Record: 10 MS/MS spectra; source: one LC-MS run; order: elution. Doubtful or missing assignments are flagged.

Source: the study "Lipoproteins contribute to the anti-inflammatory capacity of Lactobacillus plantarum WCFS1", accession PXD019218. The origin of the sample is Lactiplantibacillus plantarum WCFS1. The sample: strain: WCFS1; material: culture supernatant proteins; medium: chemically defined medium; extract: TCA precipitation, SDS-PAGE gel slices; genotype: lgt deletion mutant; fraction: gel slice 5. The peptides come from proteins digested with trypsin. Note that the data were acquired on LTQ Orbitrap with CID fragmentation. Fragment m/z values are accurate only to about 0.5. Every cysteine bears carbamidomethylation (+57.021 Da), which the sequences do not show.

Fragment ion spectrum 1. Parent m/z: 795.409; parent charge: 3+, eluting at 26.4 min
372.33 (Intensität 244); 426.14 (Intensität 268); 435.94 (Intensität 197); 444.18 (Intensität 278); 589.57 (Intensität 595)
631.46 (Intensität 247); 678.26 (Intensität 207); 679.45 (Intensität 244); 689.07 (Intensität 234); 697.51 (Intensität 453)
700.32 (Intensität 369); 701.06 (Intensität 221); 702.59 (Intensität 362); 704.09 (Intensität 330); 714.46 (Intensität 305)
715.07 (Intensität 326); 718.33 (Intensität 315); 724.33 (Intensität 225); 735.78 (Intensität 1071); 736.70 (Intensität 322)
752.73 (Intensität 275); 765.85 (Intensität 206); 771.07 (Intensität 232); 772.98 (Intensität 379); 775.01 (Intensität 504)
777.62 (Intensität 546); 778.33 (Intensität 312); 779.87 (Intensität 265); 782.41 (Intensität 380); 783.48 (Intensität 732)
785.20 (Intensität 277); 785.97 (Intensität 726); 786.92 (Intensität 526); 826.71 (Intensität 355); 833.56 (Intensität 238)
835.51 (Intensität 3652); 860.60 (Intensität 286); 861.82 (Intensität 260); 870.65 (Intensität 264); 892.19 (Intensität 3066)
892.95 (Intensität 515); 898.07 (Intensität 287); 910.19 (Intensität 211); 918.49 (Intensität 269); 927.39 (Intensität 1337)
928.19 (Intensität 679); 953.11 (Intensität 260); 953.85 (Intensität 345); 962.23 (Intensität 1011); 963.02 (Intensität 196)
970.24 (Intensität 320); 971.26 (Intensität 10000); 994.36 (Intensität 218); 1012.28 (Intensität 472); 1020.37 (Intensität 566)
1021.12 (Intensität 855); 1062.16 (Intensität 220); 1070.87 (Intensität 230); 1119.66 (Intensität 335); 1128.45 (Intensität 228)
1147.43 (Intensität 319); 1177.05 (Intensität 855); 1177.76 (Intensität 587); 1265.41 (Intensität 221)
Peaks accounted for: 1147.43 -> y11, 700.32 -> y13++ +HN(deam), 735.78 -> y14++ +A, 835.51 -> y16++ +AQ, 892.19 -> y17++ +I, 927.39 -> y18++ +A, 971.26 -> y19++ +S, 1128.45 -> y22++ +DTV, 444.18 -> b5, 426.14 -> b5-H2O
Sequences that fit:
1. AGDTVSAIAQAHN(deam)TSVSAIEKANK | 80%
2. AGDTVSAIAQ(deam)AHNTSVSAIEKANK | 10%
From protein: Extracellular transglycosylase (lp_0302, F9UTQ7)
Protein's organism: Lactiplantibacillus plantarum

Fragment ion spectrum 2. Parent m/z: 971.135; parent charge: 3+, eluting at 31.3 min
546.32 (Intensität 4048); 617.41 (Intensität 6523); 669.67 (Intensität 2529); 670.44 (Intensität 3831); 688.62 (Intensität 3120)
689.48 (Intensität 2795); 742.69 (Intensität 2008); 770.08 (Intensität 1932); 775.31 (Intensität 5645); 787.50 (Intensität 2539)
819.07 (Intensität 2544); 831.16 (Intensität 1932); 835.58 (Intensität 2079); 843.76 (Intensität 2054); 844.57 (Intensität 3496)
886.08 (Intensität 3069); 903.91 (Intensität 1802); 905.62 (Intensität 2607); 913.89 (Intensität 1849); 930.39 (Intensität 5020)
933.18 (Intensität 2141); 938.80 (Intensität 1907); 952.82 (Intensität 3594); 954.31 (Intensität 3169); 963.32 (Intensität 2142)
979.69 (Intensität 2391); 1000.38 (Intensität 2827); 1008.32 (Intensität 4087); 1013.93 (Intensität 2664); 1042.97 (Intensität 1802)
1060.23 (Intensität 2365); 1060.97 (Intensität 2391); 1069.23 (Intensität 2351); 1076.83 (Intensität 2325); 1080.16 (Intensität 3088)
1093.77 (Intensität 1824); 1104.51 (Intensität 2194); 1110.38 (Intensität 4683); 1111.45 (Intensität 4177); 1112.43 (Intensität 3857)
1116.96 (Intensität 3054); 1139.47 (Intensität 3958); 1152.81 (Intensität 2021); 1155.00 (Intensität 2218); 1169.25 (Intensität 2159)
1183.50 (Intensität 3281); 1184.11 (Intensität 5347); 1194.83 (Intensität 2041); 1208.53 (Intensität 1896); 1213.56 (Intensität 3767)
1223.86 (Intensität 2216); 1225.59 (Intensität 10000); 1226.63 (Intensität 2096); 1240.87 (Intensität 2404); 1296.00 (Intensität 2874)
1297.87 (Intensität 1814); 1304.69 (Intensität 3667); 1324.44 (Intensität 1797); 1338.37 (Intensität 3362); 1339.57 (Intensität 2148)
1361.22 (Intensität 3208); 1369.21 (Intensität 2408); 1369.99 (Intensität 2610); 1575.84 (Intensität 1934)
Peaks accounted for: 546.32 -> y4, 617.41 -> y5 +A, 688.62 -> y6 +A, 775.31 -> y7 +S, 1110.38 -> y10 +GDY, 1225.59 -> y11 +N(deam), 1338.37 -> y12 +L, 787.50 -> b14++, 1069.23 -> b19++, 1183.50 -> b22++ +SAA, 1240.87 -> b23++ +N, 1304.69 -> b24++ +Q, 1369.21 -> b25++ +E, 1208.53 -> y11-NH3, 1297.87 -> y23-H2O++, 1060.23 -> b19-H2O++, 930.39 -> y17++ or b17++, 1111.45 -> y10 isotope, 1226.63 -> y11 isotope, 1339.57 -> y12 isotope
Sequences that fit:
1. NGQYIGKYQLSASYLN(deam)GDYSAANQER | 85%
Explained intensity: 39%
From protein: Extracellular transglycosylase (lp_0304, F9UTQ8)
Protein's organism: Lactiplantibacillus plantarum

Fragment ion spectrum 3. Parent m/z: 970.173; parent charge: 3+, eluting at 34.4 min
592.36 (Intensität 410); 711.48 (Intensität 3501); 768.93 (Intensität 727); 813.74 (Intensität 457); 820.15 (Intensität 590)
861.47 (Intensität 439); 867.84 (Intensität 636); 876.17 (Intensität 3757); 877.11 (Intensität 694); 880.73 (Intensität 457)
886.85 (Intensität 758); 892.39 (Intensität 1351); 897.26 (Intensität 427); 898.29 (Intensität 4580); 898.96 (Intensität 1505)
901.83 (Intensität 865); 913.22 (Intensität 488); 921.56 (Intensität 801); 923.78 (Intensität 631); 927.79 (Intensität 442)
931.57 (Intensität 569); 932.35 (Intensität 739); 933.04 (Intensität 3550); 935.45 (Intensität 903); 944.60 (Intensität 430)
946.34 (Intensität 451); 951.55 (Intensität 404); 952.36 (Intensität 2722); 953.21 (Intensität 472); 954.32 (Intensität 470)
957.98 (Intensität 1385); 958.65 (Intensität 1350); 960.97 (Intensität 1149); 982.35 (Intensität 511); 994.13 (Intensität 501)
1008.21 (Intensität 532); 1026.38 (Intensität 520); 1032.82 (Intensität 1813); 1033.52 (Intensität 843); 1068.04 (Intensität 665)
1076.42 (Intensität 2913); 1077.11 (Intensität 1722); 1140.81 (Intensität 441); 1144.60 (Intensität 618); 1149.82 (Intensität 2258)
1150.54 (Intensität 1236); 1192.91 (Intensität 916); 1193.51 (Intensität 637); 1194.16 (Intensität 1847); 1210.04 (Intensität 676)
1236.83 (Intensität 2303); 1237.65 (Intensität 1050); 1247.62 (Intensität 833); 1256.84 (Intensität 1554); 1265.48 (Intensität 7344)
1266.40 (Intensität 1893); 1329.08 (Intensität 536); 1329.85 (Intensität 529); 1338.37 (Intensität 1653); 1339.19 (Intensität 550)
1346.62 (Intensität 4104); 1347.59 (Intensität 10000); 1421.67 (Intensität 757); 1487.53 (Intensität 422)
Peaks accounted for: 921.56 -> y7, 1421.67 -> y12, 711.48 -> y12++, 768.93 -> y13++ +N(deam), 876.17 -> y15++ +SQ, 933.04 -> y16++ +L, 1033.52 -> y18++ +TV, 1076.42 -> y19++ +S, 1265.48 -> y23++, 1347.59 -> y24++ +Y, 1487.53 -> b14, 1256.84 -> y23-H2O++, 1338.37 -> y24-H2O++, 1026.38 -> b10-H2O, 1150.54 -> y9 or y20++
Sequences that fit:
1. SQYGSSFSTVLSQN(deam)GLTTKTFKEQLR | 80%
2. SQYGSSFSTVLSQNGLTTKTFKEQLR via the M+1 peak | 5%
From protein: Foldase protein PrsA 1 (prsA1, Q88X05)
Protein's organism: Lactiplantibacillus plantarum

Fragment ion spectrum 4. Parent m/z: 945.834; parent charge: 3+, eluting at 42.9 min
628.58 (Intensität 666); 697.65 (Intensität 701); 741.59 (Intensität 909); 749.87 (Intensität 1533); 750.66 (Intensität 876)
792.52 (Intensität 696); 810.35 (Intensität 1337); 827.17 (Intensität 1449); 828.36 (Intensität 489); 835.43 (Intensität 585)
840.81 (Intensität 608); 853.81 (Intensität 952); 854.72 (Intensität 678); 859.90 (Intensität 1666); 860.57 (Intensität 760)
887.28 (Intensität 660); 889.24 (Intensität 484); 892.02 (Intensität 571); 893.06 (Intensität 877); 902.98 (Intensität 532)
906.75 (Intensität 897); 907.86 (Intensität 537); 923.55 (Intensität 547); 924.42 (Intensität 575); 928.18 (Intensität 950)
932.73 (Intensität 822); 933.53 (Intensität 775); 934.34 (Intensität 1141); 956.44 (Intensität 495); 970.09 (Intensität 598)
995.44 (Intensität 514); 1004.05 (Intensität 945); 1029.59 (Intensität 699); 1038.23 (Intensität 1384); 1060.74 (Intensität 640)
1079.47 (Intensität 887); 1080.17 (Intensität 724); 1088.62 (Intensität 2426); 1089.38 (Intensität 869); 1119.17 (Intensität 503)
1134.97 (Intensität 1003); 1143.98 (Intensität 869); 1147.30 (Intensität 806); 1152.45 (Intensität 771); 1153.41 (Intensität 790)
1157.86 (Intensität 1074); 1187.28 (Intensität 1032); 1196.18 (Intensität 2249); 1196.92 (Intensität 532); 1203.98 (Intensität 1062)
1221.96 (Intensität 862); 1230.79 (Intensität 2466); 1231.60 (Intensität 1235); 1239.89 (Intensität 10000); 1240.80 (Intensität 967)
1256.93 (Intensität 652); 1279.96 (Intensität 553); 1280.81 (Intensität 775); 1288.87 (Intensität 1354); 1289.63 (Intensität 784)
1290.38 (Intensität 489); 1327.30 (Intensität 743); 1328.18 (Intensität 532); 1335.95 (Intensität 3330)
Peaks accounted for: 810.35 -> y7, 923.55 -> y8 +I, 749.87 -> y13++, 1038.23 -> y18++, 1088.62 -> y19++ +T, 1196.18 -> y21++ +SQ, 1239.89 -> y22++ +S, 859.90 -> y23+++ +V, 893.06 -> y24+++ +V, 792.52 -> y7-H2O, 1187.28 -> y21-H2O++, 1230.79 -> y22-H2O++, 1004.05 -> b19-H2O++, 1335.95 -> b25-H2O++, 827.17 -> y15-H2O++ or y22+++
Sequences that fit:
1. GTVVSSQTFQEGDKDFNAILTALKHK via the M+1 peak | 99%
Explained intensity: 46%
From protein: Branched-chain amino acid ABC transporter,substrate binding protein (livA, F9USB7)
Protein's organism: Lactiplantibacillus plantarum

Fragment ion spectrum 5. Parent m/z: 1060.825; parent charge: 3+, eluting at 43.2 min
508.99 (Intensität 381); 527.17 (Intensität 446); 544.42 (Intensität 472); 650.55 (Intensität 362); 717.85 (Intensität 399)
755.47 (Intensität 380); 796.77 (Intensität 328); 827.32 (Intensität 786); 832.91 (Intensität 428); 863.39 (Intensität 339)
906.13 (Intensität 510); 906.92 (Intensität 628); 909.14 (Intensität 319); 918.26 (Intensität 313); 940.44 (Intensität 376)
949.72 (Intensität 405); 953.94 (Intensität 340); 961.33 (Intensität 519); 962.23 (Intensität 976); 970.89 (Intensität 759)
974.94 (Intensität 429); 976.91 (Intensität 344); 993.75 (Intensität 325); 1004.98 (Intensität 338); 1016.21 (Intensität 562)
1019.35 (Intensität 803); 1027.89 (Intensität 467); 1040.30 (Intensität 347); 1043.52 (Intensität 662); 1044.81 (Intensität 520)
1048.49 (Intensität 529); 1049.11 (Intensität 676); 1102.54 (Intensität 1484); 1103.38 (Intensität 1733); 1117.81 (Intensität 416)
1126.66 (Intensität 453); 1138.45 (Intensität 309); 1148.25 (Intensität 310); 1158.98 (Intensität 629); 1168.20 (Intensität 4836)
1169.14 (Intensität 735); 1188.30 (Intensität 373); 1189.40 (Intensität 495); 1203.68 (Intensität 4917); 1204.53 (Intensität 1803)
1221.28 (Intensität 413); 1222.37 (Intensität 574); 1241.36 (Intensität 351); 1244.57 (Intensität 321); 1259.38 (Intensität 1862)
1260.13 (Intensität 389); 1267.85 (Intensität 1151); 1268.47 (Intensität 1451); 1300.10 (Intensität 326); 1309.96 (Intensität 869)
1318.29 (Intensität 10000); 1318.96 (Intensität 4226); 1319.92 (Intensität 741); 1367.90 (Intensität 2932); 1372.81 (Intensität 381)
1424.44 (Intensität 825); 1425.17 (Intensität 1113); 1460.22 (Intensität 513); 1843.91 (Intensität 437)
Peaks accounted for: 863.39 -> y7, 1019.35 -> y9 +GV, 717.85 -> y12++ +DYH, 832.91 -> y14++ +DD, 1102.54 -> y18++, 1168.20 -> y19++ +M, 1203.68 -> y20++ +A, 1267.85 -> y21++ +Q, 1318.29 -> y22++ +T, 1367.90 -> y23++ +V, 1424.44 -> y24++ +N, 544.42 -> b6, 1259.38 -> y21-NH3++, 1309.96 -> y22-NH3++, 527.17 -> b6-NH3, 827.32 -> b9-NH3, 1048.49 -> a11
Sequences that fit:
1. DGSANVTQAMTYQFDDDYHGVFNVQDLK via the M+2 peak | 80%
2. DGSANVTQAMTYQ(deam)FDDDYHGVFNVQDLK via the M+1 peak | 5%
3. DGSANVTQ(deam)AMTYQFDDDYHGVFNVQDLK via the M+1 peak | 5%
From protein: Hypothetical membrane protein, DUF2207 family (lp_2914, F9US02)
Protein's organism: Lactiplantibacillus plantarum

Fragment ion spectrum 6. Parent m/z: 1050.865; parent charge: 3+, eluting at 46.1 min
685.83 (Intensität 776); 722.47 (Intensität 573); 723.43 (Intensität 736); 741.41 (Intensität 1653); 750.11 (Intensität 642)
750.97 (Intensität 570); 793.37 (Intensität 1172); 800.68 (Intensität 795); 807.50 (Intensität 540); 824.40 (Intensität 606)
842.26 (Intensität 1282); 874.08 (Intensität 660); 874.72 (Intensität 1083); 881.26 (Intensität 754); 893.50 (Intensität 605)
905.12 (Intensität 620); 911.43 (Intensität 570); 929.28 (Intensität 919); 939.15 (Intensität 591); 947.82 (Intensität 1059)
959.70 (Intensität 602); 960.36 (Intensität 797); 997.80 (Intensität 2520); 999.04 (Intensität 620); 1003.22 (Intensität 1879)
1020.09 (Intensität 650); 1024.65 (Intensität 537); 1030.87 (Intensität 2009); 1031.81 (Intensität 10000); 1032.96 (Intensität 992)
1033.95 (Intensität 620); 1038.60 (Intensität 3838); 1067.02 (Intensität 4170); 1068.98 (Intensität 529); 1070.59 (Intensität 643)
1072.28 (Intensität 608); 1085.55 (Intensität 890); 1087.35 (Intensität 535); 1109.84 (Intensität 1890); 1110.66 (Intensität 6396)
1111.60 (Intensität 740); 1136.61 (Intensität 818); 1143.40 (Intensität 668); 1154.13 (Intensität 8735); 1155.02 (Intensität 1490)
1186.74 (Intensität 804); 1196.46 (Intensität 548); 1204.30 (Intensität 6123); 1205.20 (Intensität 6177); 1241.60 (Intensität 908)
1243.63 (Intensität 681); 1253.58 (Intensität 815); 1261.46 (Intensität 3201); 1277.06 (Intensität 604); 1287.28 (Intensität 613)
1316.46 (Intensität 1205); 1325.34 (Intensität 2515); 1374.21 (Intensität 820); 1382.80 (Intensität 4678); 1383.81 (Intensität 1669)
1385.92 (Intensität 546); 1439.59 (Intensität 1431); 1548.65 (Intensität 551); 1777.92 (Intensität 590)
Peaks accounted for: 722.47 -> y6, 793.37 -> y7 +A, 685.83 -> y12++, 800.68 -> y14++ +TQ(deam), 874.72 -> y15++ +F, 1003.22 -> y17++ +EQ, 1031.81 -> y18++ +G, 1067.02 -> y19++ +A, 1110.66 -> y20++ +S, 1154.13 -> y21++ +S, 1204.30 -> y22++ +T, 1325.34 -> y24++ +QL, 1382.80 -> y25++ +D, 1439.59 -> y26++ +L, 741.41 -> b7, 842.26 -> b8 +T, 929.28 -> b9 +S, 1087.35 -> b11 +SA, 1548.65 -> b15, 723.43 -> b7-H2O, 824.40 -> b8-H2O, 911.43 -> b9-H2O, 997.80 -> b19++ or y27+++, 1261.46 -> y23++ or b24-H2O++, 1316.46 -> y24-H2O++ or y24-NH3++
Sequences that fit:
1. SAILDQLTSSAGEQFTQ(deam)SQAQYAIDHLPK via the M+2 peak | 40%
2. SAILDQLTSSAGEQ(deam)FTQSQAQYAIDHLPK via the M+2 peak | 20%
3. SAILDQLTSSAGEQFTQSQAQ(deam)YAIDHLPK via the M+2 peak | 20%
4. SAILDQLTSSAGEQFTQSQ(deam)AQYAIDHLPK via the M+2 peak | 10%
From protein: Prophage P1 protein 5, superinfection exclusion (Cell surface N-anchored) (lp_0628, F9UL91)
Protein's organism: Lactiplantibacillus plantarum

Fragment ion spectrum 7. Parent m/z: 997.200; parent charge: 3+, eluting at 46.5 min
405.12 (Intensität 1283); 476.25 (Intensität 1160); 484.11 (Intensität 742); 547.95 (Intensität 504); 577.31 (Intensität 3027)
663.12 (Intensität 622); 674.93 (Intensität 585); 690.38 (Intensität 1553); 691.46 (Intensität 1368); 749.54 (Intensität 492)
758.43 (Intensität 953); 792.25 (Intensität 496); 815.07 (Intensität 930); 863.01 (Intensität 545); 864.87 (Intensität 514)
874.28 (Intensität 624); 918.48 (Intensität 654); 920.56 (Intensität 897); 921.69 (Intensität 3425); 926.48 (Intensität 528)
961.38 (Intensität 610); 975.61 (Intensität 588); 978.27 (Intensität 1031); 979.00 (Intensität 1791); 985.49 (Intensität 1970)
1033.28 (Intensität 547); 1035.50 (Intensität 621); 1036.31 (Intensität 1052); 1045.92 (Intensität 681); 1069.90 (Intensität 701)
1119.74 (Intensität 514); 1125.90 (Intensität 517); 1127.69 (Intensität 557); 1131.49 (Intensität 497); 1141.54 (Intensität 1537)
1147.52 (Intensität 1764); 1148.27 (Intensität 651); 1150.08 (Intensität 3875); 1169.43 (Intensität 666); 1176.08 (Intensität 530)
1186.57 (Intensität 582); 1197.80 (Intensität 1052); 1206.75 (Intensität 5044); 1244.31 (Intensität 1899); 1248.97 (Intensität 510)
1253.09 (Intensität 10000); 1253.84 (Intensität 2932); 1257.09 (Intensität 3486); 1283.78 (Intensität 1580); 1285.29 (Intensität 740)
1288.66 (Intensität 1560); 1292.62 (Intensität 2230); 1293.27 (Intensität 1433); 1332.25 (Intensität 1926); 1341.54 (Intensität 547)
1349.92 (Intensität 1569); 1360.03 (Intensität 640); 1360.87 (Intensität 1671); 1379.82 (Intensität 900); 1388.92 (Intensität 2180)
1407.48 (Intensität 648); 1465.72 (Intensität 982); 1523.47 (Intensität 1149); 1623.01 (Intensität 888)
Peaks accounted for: 405.12 -> y3 +DDR, 476.25 -> y4 +A, 577.31 -> y5 +T, 690.38 -> y6 +L, 918.48 -> y8 +DI, 1147.52 -> y10 +ND, 1360.87 -> y12 +NV, 1623.01 -> y14 +VY, 1169.43 -> y21++, 1253.09 -> y23++ +PA, 1288.66 -> y24++ +A, 1332.25 -> y25++ +S, 1388.92 -> y26++ +I, 926.48 -> y26+++, 1253.84 -> b13, 1465.72 -> b15 +IV, 815.07 -> b16++ +Y, 921.69 -> b18++ +NV, 979.00 -> b19++ +N, 1036.31 -> b20++ +D, 1150.08 -> b22++ +DI, 1206.75 -> b23++ +L, 1257.09 -> b24++ +T, 1292.62 -> b25++ +A, 1244.31 -> y23-H2O++, 1379.82 -> y26-H2O++, 674.93 -> b14-H2O++, 863.01 -> b17-H2O++, 1197.80 -> b23-H2O++, 1283.78 -> b25-H2O++, 1141.54 -> b22-H2O++ or b22-NH3++
Sequences that fit:
1. VLISAPAGSDLKTIVYNVNDDILTADDR via the M+1 peak | 99%
Explained intensity: 71%
From protein: Glyceraldehyde-3-phosphate dehydrogenase (gapB, F9UM10)
Protein's organism: Lactiplantibacillus plantarum

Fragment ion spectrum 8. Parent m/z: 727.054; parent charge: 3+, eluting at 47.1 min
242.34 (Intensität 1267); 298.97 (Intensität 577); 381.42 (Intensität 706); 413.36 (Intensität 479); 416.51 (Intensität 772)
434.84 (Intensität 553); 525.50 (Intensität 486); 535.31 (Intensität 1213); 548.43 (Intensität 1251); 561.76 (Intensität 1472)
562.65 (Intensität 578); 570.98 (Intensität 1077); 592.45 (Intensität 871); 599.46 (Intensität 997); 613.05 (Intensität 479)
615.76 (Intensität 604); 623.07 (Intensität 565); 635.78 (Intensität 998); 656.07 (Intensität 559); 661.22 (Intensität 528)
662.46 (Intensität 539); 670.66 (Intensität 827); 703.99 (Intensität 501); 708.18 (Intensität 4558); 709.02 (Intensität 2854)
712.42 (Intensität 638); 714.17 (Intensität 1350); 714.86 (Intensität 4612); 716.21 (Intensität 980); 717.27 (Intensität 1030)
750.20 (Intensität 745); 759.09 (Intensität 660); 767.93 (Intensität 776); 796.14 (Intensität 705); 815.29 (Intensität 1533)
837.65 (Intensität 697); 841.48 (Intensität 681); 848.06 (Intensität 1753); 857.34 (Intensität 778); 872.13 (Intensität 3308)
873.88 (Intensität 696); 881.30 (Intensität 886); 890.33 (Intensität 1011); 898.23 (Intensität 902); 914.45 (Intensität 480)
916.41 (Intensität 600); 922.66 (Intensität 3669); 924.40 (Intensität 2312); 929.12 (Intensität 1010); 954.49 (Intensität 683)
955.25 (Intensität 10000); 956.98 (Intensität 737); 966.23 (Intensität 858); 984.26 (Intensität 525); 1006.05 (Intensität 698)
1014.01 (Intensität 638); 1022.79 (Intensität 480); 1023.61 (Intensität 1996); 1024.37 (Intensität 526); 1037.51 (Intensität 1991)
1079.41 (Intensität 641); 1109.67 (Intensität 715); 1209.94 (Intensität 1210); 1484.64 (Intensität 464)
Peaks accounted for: 548.43 -> y5, 661.22 -> y6 +L, 890.33 -> y8 +QT, 1037.51 -> y9 +F, 242.34 -> b4++, 535.31 -> b10++, 570.98 -> b11++ +A, 708.18 -> b13++ +FQ, 759.09 -> b14++ +T, 815.29 -> b15++ +L, 872.13 -> b16++ +L, 922.66 -> b17++ +T, 966.23 -> b18++ +S, 561.76 -> b11-H2O++, 635.78 -> b12-H2O++ or b12-NH3++
Sequences that fit:
1. QRVVPGMSLTAFQTLLTSNN via the M+2 peak | 95%
Explained intensity: 32%
From protein: Prophage P2a protein 59 extracellular polysaccharide deacetylase, lipid-anchored (lp_2397, F9UQT8)
Protein's organism: Lactiplantibacillus plantarum

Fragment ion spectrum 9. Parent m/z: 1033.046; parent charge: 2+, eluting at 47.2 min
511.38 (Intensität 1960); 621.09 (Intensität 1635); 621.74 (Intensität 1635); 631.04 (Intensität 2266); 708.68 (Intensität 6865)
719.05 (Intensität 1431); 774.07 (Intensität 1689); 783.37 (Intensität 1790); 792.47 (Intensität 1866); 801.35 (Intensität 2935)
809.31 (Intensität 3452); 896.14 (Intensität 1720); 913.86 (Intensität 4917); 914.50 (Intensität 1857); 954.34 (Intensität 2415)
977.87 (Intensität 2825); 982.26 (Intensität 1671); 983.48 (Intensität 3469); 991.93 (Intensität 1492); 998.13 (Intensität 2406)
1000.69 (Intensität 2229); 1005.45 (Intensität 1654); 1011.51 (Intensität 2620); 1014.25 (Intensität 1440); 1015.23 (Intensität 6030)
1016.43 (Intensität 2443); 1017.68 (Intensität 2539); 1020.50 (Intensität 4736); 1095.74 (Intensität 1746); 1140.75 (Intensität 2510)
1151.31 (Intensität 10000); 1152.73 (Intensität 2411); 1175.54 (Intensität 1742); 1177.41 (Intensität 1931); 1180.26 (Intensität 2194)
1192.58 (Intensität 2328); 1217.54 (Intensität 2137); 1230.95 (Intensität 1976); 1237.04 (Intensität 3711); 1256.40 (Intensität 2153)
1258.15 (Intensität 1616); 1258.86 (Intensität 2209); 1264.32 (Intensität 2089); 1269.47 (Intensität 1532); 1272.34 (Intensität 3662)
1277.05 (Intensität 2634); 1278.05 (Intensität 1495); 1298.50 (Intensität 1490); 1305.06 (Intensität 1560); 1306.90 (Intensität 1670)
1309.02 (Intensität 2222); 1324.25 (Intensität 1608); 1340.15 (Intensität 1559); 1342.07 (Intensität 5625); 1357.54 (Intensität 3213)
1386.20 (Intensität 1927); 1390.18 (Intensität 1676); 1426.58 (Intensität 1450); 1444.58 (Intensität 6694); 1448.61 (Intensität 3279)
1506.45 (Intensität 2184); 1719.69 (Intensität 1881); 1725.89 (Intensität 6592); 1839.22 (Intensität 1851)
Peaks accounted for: 621.09 -> y6, 809.31 -> y8 +TS, 1151.31 -> y11 +NDL, 1264.32 -> y12 +I, 631.04 -> b6, 801.35 -> b8 +VA, 914.50 -> b9 +I, 1256.40 -> b12 +NDL, 1357.54 -> b13 +T, 1444.58 -> b14 +S, 1725.89 -> b17 +PAL, 783.37 -> b8-H2O, 1011.51 -> b10-NH3, 1426.58 -> b14-H2O
Sequences that fit:
1. SSDIEVVAINDLTSPALLAH | 85%
Explained intensity: 29%
From protein: Glyceraldehyde-3-phosphate dehydrogenase (gapB, F9UM10)
Protein's organism: Lactiplantibacillus plantarum

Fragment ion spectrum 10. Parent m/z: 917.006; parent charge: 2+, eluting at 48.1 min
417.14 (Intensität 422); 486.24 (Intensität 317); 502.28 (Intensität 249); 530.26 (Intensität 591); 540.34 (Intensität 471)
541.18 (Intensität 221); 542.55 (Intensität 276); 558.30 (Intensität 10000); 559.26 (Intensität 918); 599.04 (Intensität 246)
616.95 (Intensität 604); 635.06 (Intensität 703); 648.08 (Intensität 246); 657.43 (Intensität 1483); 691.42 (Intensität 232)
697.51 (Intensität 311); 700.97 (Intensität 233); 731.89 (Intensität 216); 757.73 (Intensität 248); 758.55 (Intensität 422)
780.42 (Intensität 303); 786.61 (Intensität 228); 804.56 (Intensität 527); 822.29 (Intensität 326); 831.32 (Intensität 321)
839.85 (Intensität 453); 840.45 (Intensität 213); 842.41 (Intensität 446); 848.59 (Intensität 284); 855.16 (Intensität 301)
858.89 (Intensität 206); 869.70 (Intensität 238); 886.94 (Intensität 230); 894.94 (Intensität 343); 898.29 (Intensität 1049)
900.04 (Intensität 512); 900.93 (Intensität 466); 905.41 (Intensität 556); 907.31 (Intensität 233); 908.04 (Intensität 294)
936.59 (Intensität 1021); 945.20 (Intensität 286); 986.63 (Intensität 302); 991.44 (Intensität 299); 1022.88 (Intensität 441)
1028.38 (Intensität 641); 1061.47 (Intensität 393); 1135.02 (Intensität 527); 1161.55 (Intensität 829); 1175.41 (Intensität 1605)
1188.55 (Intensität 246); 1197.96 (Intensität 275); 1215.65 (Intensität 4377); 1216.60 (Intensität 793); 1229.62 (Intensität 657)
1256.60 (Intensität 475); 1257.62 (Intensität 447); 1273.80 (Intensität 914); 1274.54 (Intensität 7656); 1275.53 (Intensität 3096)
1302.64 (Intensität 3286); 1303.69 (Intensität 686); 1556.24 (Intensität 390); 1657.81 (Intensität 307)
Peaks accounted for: 558.30 -> y5, 657.43 -> y6 +V, 804.56 -> y7 +F, 1215.65 -> y10 +PQW, 1302.64 -> y11 +S, 417.14 -> b4, 530.26 -> b5 +I, 842.41 -> b8 +SPQ, 1028.38 -> b9 +W, 1175.41 -> b10 +F, 1274.54 -> b11 +V, 1657.81 -> b15, 540.34 -> y5-H2O, 1256.60 -> b11-H2O, 502.28 -> a5, 559.26 -> y5 isotope, 1216.60 -> y10 isotope, 1275.53 -> b11 isotope, 1303.69 -> y11 isotope
Sequences that fit:
1. AVFVISPQWFVPQGTR via the M+1 peak | 99%
Explained intensity: 68%
From protein: Protein DltD (dltD, F9UPX5)
Protein's organism: Lactiplantibacillus plantarum